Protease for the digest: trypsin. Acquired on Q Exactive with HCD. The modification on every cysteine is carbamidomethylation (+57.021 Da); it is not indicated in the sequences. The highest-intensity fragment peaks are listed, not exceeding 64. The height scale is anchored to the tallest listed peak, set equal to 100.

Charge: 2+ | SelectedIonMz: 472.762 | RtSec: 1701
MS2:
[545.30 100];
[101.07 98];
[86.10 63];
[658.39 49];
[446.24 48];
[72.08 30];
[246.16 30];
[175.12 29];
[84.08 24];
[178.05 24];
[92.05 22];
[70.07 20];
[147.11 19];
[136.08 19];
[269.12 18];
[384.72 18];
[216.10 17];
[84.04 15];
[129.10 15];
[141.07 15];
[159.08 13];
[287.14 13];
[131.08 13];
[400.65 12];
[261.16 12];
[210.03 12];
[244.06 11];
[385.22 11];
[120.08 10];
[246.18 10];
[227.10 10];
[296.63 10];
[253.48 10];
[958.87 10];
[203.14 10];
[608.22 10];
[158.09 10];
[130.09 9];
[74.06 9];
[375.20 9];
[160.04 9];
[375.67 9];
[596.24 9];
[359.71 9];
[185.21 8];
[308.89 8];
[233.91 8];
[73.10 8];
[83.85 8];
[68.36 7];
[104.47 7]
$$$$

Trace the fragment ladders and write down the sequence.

The 2+ precursor at m/z 472.762 corresponds to a neutral mass of 943.509 Da.

The y-ion series, read from the C-terminus, with a start of 19.018 (water plus a proton):
y1 175.12: +156.10 = R
y2 246.16: +71.04 = A
y3 375.20: +129.04 = E
y4 446.24: +71.04 = A
y5 545.30: +99.06 = V
y6 658.39: +113.09 = L/I
From the last y ion to the whole peptide (MH+): 286.13 = a gap, not read here

From the N-terminus, the b series, with one proton (1.007) as its origin:
b2 159.08: +158.07 = tentatively A + S, or G + T, order unknown
b3 287.14: +128.06 = Q

These singly charged ions give only part of the sequence: (158.07 Da)QLVAEAR. Each L may be isoleucine.

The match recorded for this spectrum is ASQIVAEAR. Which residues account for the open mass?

158.07 Da is AS, whose residues add up to 158.069.
Peptide mass: 943.509 Da (calculated).

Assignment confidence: high
Labelled peaks:
* 175.12 = y1
* 246.16 = y2
* 375.20 = y3
* 446.24 = y4
* 545.30 = y5
* 658.39 = y6
* 159.08 = b2
* 287.14 = b3
* 158.09 = y1-17
* 384.72 = y7-18^2
* 385.22 = y7-17^2
* 141.07 = b2-18
* 269.12 = b3-18
* 131.08 = a2
* 216.10 = SQ internal
* 72.08 = V immonium
* 84.04 = E-18 immonium
* 86.10 = L/I immonium
* 101.07 = Q immonium